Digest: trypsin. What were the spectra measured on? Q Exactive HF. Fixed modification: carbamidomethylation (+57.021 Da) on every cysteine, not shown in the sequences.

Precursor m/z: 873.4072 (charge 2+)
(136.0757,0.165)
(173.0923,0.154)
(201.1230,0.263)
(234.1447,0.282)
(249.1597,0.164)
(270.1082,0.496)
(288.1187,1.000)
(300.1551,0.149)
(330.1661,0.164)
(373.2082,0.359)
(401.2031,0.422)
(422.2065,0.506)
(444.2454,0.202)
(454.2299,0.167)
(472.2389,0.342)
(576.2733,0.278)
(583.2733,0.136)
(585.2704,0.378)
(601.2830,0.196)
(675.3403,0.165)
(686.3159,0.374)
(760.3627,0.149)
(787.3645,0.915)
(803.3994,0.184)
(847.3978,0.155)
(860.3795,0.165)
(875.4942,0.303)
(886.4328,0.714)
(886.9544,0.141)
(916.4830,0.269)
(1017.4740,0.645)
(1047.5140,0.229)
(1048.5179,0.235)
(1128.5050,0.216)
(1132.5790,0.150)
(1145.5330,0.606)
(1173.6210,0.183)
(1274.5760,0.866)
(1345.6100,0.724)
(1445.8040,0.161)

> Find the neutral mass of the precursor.
1744.800 Da, where the mass equals 2 times (m/z − 1.00728).

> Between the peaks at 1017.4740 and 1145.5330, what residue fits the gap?
The match is glutamine (Q): gap 128.0590, residue mass 128.0586.

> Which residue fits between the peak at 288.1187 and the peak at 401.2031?
The gap is 113.0844, which matches leucine or isoleucine (L/I), residue mass 113.0841.

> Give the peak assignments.
| m/z | ion |
|---|---|
| 234.1447 | y2+ +SK |
| 422.2065 | y4+ +GM |
| 585.2704 | y5+ +Y |
| 686.3159 | y6+ +T |
| 787.3645 | y7+ +T |
| 886.4328 | y8+ +V |
| 1017.4740 | y9+ +M |
| 1145.5330 | y10+ +Q |
| 1274.5760 | y11+ +E |
| 1345.6100 | y12+ +A |
| 173.0923 | b2+ +AT |
| 288.1187 | b3+ +D |
| 401.2031 | b4+ +L |
| 472.2389 | b5+ +A |
| 601.2830 | b6+ +E |
| 860.3795 | b8+ +QM |
| 1128.5050 | y10-NH3+ |
| 270.1082 | b3-H2O+ |
| 454.2299 | b5-H2O+ |
| 583.2733 | b6-H2O+ |
| 373.2082 | a4+ |
| 444.2454 | a5+ |
| 201.1230 | int VT |
| 300.1551 | int DLA |
| 330.1661 | int TDL |
| 136.0757 | imm(Y) |

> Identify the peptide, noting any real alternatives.
ATDLAEQMVTTYGMSK
Chance of being right: 99%

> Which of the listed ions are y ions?
y2, y4, y5, y6, y7, y8, y9, y10, y11 and y12.

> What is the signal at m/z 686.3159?
You are looking at y6+ at m/z 686.3159, which corresponds to the last 6 residues (TYGMSK), charge 1+.

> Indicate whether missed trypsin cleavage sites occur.
Zero missed sites.